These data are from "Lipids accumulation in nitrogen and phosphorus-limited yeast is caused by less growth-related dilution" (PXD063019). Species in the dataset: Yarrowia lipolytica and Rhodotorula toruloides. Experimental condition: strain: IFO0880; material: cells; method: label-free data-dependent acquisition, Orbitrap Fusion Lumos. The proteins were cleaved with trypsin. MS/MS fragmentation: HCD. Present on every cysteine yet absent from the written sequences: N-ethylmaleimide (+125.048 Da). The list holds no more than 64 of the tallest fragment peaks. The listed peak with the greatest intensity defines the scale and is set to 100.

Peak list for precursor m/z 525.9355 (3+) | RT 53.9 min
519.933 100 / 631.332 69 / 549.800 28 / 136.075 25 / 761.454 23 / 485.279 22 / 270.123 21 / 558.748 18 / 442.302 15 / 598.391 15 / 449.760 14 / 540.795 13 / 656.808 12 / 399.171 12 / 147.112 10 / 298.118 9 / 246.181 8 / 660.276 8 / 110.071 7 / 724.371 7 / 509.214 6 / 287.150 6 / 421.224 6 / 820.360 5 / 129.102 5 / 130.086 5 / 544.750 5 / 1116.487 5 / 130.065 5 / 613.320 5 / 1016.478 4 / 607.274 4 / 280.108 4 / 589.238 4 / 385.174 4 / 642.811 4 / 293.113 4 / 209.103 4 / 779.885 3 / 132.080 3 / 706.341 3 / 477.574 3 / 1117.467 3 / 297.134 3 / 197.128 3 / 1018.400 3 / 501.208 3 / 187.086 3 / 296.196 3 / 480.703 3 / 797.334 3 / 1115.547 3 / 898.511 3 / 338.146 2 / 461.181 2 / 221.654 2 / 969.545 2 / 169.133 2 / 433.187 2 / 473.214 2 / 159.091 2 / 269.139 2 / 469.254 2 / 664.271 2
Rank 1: QWYEAHYGVPVVK [99%]
Modified residues: none
Monoisotopic mass: 1574.7882 Da
Backbone bonds with an ion: 10 of 12
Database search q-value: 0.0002
Fragment annotation:
imm H 110.071
y1-H2O 129.102
y1-NH3 130.086
imm Y 136.075
y1 147.112
imm W 159.091
internal VP-CO 169.133
internal VP 197.128
internal AH 209.103
y4 2+ 221.654
y2 246.181
a2 287.150
internal YE 293.113
internal VPV 296.196
b2-H2O 297.134
b2-NH3 298.118
internal EAH 338.146
b6-H2O 2+ 399.171
y11 3+ 421.224
y4 442.302
y8 2+ 449.760
b3-NH3 461.181
b7-H2O 2+ 480.703
y9 2+ 485.279
internal YEAH 501.208
b8-H2O 2+ 509.214
precursor-H2O 3+ 519.933
y10-H2O 2+ 540.795
y10 2+ 549.800
b9-H2O 2+ 558.748
b4-H2O 589.238
y6 598.391
b10-H2O 2+ 607.274
y11 2+ 631.332
b11-H2O 2+ 656.808
b5-H2O 660.276
b12-H2O 2+ 706.341
y12 2+ 724.371
y7 761.454
b6-H2O 797.334
y8 898.511
y9 969.545
b8-NH3 1018.400
b9-H2O 1116.487
b9-NH3 1117.467